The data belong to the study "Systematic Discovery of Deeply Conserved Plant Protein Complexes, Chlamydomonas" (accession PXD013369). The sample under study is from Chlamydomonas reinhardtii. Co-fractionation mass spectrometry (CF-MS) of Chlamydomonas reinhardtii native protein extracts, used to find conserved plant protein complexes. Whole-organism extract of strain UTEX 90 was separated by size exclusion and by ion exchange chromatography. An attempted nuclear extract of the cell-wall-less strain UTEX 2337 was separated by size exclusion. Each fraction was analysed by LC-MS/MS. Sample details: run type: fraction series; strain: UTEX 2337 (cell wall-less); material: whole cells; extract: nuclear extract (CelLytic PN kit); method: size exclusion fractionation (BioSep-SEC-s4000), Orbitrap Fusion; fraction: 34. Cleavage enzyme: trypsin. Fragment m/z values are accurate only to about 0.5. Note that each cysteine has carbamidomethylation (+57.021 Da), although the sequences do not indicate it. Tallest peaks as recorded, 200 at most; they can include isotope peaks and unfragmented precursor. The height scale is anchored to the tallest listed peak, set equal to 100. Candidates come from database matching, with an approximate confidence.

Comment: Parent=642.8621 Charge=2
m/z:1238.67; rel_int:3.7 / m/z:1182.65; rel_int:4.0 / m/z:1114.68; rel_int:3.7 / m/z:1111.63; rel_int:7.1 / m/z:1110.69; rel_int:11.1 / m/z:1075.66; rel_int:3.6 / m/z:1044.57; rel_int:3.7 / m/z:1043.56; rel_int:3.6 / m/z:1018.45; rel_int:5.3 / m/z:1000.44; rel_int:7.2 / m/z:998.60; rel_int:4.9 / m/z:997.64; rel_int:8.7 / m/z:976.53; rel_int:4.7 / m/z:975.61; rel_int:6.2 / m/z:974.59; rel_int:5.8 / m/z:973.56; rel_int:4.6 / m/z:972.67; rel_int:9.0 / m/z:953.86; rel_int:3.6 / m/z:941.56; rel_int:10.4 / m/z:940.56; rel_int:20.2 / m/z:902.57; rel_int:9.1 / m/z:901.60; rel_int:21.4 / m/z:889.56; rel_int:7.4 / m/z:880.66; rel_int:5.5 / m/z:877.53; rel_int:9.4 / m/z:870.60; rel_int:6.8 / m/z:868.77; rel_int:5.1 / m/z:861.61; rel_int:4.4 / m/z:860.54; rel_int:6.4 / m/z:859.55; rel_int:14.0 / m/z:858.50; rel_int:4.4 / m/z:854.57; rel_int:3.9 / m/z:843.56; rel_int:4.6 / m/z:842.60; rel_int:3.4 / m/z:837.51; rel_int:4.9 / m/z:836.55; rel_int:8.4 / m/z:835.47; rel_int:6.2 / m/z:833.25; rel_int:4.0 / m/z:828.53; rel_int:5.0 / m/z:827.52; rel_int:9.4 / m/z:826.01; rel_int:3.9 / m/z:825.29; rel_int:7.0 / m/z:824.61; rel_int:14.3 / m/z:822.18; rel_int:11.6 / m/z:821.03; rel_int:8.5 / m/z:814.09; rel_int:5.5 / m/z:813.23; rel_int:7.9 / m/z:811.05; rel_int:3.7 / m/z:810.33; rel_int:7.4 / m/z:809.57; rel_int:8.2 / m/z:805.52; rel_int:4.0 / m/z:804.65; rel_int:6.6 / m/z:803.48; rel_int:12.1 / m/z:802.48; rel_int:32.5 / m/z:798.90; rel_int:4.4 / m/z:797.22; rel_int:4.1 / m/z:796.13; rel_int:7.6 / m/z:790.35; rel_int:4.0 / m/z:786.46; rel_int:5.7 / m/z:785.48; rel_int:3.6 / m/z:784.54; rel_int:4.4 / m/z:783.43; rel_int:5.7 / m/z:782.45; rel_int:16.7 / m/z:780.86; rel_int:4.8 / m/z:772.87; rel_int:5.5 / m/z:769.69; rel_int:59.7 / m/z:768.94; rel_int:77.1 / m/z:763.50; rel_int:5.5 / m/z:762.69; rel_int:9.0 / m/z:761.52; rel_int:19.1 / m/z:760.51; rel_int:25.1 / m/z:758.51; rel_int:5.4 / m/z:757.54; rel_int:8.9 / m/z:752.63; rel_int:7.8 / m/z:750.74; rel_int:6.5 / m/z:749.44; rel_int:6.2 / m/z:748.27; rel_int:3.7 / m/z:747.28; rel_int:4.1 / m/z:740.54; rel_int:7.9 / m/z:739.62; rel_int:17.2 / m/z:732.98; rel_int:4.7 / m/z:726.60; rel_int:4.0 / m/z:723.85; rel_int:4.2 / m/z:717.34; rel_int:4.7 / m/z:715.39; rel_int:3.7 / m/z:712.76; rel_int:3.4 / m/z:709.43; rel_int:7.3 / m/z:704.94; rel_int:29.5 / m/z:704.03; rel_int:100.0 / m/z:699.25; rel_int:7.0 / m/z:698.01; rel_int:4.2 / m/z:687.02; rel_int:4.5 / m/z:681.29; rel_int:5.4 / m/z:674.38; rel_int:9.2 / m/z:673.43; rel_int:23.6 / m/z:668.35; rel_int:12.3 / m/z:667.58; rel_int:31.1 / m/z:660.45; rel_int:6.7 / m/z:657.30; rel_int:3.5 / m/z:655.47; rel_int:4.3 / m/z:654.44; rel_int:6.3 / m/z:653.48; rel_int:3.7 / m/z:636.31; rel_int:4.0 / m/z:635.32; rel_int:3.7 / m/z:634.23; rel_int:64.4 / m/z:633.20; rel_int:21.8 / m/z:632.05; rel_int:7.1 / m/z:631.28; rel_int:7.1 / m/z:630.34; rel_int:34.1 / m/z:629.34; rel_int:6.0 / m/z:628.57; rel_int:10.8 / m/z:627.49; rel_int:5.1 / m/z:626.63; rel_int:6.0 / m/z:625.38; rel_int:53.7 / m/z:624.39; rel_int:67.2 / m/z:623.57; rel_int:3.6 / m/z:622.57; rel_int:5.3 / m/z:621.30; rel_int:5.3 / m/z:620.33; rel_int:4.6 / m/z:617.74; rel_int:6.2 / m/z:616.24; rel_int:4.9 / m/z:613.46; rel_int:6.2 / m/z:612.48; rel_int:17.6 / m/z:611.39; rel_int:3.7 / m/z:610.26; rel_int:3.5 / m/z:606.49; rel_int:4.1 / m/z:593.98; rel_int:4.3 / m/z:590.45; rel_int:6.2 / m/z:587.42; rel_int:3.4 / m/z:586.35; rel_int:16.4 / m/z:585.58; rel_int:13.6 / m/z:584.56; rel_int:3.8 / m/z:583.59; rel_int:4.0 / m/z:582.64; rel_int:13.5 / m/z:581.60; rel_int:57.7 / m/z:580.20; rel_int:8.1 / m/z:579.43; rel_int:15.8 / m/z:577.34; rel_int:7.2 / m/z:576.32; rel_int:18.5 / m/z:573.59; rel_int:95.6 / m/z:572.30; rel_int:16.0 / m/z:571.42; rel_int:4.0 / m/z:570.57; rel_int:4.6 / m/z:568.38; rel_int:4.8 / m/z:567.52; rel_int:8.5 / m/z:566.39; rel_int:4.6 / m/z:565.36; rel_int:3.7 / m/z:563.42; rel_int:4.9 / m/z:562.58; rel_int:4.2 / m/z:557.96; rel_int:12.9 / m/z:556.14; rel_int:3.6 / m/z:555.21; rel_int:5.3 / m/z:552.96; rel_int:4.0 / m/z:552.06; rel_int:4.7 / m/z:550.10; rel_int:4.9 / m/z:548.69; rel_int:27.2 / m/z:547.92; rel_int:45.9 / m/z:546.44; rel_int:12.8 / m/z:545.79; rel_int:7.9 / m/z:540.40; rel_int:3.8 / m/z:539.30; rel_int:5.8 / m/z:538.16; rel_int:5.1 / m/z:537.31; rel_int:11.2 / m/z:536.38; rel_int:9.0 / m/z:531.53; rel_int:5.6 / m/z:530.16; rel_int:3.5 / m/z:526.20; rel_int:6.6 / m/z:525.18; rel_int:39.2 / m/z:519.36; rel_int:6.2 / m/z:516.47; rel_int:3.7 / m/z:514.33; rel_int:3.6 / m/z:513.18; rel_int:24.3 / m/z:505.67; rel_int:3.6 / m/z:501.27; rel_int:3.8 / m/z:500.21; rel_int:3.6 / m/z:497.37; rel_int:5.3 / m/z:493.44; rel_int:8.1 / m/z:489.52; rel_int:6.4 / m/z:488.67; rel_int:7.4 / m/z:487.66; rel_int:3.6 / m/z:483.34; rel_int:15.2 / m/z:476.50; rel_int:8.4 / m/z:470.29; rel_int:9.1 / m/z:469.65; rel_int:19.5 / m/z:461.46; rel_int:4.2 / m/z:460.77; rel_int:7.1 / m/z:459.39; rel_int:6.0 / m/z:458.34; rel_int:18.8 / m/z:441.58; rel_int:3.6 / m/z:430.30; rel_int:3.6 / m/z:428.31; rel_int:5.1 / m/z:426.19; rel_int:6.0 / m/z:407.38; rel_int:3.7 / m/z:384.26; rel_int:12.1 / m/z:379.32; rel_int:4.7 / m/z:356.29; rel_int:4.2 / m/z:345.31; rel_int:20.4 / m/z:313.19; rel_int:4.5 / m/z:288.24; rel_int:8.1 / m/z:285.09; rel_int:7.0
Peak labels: 288.24 y2+ +IR, 345.31 y3+ +G, 458.34 y4+ +L, 586.35 y5+ +Q, 673.43 y6+ +S, 802.48 y7+ +E, 901.60 y8+ +V, 972.67 y9+ +A, 1114.68 y11+ +AA, 557.96 y11++, 313.19 b4+, 384.26 b5+ +A, 483.34 b6+ +V, 612.48 b7+ +E, 827.52 b9+ +SQ, 940.56 b10+ +L, 997.64 b11+ +G, 1110.69 b12+ +I, 356.29 a5+, 634.23 precursor-H2O++, 459.39 y4+ M+1, 587.42 y5+ M+1, 613.46 b7+ M+1, 674.38 y6+ M+1, 803.48 y7+ M+1, 828.53 b9+ M+1, 902.57 y8+ M+1, 941.56 b10+ M+1, 973.56 y9+ M+1, 998.60 b11+ M+1, 1111.63 b12+ M+1
Putative peptide: AVAAAVESQLGIR (confidence 0.99)
Chemical formula: C55H97N17O18
Matched intensity: 19%
Backbone bonds with an ion: 10 of 12
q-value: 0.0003
Precursor neutral mass: 1283.710 Da